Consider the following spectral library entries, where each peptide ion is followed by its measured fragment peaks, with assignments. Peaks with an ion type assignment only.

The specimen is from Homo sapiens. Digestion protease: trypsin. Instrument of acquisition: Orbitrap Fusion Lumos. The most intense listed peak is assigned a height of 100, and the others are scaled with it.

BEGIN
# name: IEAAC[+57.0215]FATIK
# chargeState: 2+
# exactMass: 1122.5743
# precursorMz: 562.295
Peak m/z	Int.	label
115.088	2	int(AA-CO)
120.082	4	imm. F
129.103	6	y1-H2O
130.087	3	y1-NH3
133.044	3	imm. C(cam)
143.083	1	int(AA)
147.114	7	y1
155.083	1	int(AT-H2O)
173.094	2	int(AT)
201.089	1	int(EA)
215.141	66	a2
232.077	1	int(AC[+57.0215])
243.137	55	b2
254.116	1	int(EAA-H2O)
260.200	3	y2
272.127	1	int(EAA)
303.116	3	int(AAC[+57.0215])
314.174	13	b3
357.218	1	a4
361.248	8	y3
370.198	3	y6++
379.147	2	int(AC[+57.0215]F)
385.212	2	b4
405.716	2	y7++
432.286	8	y4
441.235	1	y8++
450.185	3	int(AAC[+57.0215]F)
480.197	1	int(C[+57.0215]FAT)
579.357	13	y5
721.375	1	y6-H2O
722.365	1	y6-NH3
739.389	20	y6
810.427	25	y7
846.392	2	b8-H2O
863.453	3	y8-H2O
881.464	100	y8
992.496	6	y9-H2O
1010.507	36	y9
END
Match confidence: 0.99

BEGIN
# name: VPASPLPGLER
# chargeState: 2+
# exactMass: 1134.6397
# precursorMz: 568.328
Peak m/z	Int.	label
169.135	25	a2
175.121	31	y1
197.130	35	b2
268.169	12	b3
337.191	9	b4-H2O
355.201	13	b4
391.236	9	y7++
518.798	57	y10++
571.326	37	y5
781.466	100	y7
868.497	57	y8
939.536	58	y9
1036.592	13	y10
END
Match confidence: 0.99

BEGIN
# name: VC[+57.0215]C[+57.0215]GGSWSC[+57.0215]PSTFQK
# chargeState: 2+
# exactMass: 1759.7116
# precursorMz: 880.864
Peak m/z	Int.	label
120.082	9	imm. F
129.103	37	y1-H2O
130.087	12	y1-NH3
147.114	26	y1
260.109	47	b2
422.244	18	y3
506.188	16	a5
523.294	18	y4
534.186	22	b5
707.380	100	y6
751.329	21	y13++
867.408	38	y7
954.445	94	y8
1140.519	23	y9
1227.551	18	y10
1284.576	26	y11
1341.603	29	y12
1501.630	61	y13
END
Match confidence: 0.99